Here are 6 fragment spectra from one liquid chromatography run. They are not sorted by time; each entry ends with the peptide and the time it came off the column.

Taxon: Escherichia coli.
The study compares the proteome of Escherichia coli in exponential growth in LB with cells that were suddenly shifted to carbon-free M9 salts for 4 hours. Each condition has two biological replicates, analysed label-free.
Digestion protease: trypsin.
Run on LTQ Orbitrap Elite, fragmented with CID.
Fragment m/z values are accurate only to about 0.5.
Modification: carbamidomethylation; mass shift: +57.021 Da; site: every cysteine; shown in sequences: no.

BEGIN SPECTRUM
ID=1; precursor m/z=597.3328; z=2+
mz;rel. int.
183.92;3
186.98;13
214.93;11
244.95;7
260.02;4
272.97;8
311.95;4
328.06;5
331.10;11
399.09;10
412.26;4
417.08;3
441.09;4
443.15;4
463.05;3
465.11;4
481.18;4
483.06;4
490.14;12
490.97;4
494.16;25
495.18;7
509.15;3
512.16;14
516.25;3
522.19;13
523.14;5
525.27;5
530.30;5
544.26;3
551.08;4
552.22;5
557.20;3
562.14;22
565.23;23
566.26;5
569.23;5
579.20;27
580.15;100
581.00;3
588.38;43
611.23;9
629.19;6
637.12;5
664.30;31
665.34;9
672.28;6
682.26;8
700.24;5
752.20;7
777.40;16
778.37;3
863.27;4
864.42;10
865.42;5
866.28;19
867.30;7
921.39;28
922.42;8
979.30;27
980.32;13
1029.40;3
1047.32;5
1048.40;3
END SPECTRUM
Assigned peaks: {"b3-H2O": 183.92, "a4": 244.95, "y2": 260.02, "b4": 272.97, "b5-H2O": 311.95, "y3": 331.10, "b6-H2O": 399.09, "b6": 417.08, "y4": 494.16, "y4 iso1": 495.18, "b7-H2O": 512.16, "y11++": 525.27, "y5": 565.23, "y5 iso1": 566.26, "precursor-H2O++": 588.38, "b8-H2O": 611.23, "b8": 629.19, "y6": 664.30, "y6 iso1": 665.34, "a9": 672.28, "b9-H2O": 682.26, "b9": 700.24, "y7": 777.40, "y7 iso1": 778.37, "b10": 863.27, "y8": 864.42, "y8 iso1": 865.42, "y9": 921.39, "y9 iso1": 922.42, "b12-H2O": 1029.40, "b12": 1047.32, "b12 iso1": 1048.40}
Leading candidate: GSGAGSLVAYALK
How sure: high, 99%
tR = 102.0 min

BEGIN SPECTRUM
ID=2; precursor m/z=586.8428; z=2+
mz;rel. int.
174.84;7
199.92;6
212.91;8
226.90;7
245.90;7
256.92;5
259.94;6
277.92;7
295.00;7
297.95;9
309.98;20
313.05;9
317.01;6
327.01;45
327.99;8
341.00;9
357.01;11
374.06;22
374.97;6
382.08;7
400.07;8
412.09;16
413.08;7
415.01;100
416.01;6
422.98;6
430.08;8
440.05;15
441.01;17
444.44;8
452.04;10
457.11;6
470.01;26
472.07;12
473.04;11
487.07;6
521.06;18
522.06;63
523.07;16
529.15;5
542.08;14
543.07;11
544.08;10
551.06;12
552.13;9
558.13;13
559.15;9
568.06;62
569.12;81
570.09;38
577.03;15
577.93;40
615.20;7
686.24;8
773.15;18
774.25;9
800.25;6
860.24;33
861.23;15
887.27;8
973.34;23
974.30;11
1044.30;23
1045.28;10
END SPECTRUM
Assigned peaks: {"y1": 174.84, "b2": 199.92, "y2": 245.90, "b3-H2O": 295.00, "b3": 313.05, "y3": 317.01, "b4-H2O": 382.08, "b4": 400.07, "y4-H2O": 412.09, "y4": 430.08, "b5-NH3": 470.01, "b5": 487.07, "y5": 558.13, "precursor-H2O++": 577.93, "b6": 615.20, "y6": 686.24, "y7": 773.15, "y7 iso1": 774.25, "y8": 860.24, "y8 iso1": 861.23, "y9": 973.34, "y9 iso1": 974.30, "y10": 1044.30, "y10 iso1": 1045.28}
Leading candidate: KALSSQQLAAR
How sure: high, 99%
tR = 23.2 min

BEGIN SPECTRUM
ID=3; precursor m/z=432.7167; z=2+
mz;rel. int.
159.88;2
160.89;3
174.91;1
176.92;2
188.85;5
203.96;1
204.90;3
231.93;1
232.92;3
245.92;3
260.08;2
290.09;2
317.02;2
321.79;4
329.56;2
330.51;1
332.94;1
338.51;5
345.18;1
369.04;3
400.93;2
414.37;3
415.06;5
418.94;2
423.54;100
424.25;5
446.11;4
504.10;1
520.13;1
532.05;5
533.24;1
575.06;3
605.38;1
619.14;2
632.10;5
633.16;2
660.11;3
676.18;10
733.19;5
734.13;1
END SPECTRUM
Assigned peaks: {"a2": 160.89, "b2": 188.85, "y2": 245.92, "y6++": 338.51, "precursor-H2O++": 423.54, "y4": 446.11, "y5": 575.06, "y6": 676.18}
Leading candidate: GMTETVAR
How sure: high, 99%
tR = 22.9 min

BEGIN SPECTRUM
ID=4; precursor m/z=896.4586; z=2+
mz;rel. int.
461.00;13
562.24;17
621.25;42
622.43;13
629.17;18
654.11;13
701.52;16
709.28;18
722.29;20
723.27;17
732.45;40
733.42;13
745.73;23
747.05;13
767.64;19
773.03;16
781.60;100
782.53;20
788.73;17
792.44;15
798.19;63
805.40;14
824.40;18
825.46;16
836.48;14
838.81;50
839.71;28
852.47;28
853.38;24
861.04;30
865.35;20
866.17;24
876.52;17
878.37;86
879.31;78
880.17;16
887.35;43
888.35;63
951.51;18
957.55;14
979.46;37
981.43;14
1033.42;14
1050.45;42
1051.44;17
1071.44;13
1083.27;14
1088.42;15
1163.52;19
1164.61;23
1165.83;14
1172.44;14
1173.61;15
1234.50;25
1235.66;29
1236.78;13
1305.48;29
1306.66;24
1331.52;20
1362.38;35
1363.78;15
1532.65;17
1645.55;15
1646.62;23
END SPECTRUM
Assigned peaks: {"y4": 461.00, "y5": 562.24, "b7": 629.17, "y6": 709.28, "y14++": 745.73, "y15++": 781.60, "y16++": 838.81, "y7": 865.35, "precursor-H2O++": 887.35, "precursor-NH3++": 888.35, "y8": 979.46, "y9-NH3": 1033.42, "y9": 1050.45, "y9 iso1": 1051.44, "b11": 1083.27, "y10": 1163.52, "y11": 1234.50, "b13": 1331.52, "y12": 1362.38, "b15": 1532.65, "b16": 1645.55}
Leading candidate: DDAAGQAIANRFTSNIK
How sure: high, 99%
tR = 94.0 min

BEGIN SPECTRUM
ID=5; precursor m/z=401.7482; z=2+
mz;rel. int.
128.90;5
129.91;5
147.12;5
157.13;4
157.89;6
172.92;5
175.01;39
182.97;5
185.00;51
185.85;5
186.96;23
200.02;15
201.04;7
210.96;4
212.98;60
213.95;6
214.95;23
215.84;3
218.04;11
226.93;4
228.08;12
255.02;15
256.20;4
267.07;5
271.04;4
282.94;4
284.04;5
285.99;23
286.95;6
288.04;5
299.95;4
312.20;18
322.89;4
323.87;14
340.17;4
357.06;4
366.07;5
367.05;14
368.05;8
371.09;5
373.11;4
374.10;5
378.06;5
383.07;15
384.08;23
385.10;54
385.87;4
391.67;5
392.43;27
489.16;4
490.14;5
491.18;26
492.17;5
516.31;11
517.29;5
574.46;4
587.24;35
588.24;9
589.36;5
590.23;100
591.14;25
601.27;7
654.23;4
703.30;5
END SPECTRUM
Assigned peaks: {"y1": 147.12, "a2": 185.00, "y2-H2O": 200.02, "b2": 212.98, "y2": 218.04, "b3": 312.20, "y3": 378.06, "y4": 491.18, "y4 iso1": 492.17, "y5": 590.23, "y5 iso1": 591.14, "y6": 703.30}
Leading candidate: VLVICAK
How sure: high, 99%
tR = 48.4 min

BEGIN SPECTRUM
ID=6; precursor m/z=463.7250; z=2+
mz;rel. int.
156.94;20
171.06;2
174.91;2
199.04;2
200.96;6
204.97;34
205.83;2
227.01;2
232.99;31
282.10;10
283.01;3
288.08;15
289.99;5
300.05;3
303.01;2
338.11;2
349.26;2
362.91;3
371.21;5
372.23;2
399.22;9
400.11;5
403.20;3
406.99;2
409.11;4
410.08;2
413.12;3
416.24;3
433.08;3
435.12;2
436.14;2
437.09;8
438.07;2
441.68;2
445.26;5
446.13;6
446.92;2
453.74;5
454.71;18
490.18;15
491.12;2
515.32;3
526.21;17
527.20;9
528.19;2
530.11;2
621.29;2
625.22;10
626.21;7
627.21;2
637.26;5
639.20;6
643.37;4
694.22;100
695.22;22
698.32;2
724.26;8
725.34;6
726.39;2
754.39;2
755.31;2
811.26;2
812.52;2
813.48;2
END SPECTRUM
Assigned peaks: {"y1-H2O": 156.94, "y1": 174.91, "a2": 204.97, "b2": 232.99, "y2": 288.08, "b3": 289.99, "y3": 403.20, "a4": 409.11, "y7++": 413.12, "b4": 437.09, "b4 iso1": 438.07, "precursor-H2O++": 454.71, "y4": 490.18, "y4 iso1": 491.12, "y5": 637.26, "b6": 639.20, "y6": 694.22, "y6 iso1": 695.22, "a7": 724.26}
Leading candidate: TMGFSDLR
How sure: high, 99%
tR = 75.6 min